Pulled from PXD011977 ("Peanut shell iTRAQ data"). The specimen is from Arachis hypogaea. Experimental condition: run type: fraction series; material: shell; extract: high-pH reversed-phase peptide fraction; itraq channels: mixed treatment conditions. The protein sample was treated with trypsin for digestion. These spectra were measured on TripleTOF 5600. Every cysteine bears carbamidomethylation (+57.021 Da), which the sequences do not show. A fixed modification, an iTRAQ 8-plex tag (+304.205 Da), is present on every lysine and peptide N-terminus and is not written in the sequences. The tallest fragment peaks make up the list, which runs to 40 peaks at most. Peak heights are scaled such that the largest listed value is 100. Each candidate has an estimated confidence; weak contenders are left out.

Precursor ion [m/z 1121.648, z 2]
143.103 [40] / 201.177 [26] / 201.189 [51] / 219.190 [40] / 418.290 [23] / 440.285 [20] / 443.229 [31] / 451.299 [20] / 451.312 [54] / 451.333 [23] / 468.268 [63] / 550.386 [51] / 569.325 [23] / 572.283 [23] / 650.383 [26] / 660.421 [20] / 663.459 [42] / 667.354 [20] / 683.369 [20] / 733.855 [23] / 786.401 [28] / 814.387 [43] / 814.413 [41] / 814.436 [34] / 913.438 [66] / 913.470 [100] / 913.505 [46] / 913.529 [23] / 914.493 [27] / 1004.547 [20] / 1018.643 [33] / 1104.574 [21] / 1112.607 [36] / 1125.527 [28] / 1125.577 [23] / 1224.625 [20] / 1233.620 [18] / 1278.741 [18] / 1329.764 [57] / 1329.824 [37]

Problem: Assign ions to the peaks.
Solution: 451.312: y1 +K, 550.386: y2 +V, 663.459: y3 +I, 1018.643: y6 +NQI, 1329.824: y9 +PDV, 468.268: b1 +Y, 569.325: b2 +T, 683.369: b4 +GG, 814.413: b5 +M, 913.470: b6 +V, 1125.577: b8 +PD, 1224.625: b9 +V, 440.285: a1

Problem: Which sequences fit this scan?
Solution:
- YTGGMVPDVNQIIVK: 99%

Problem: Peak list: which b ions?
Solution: b1, b2, b4, b5, b6, b8 and b9.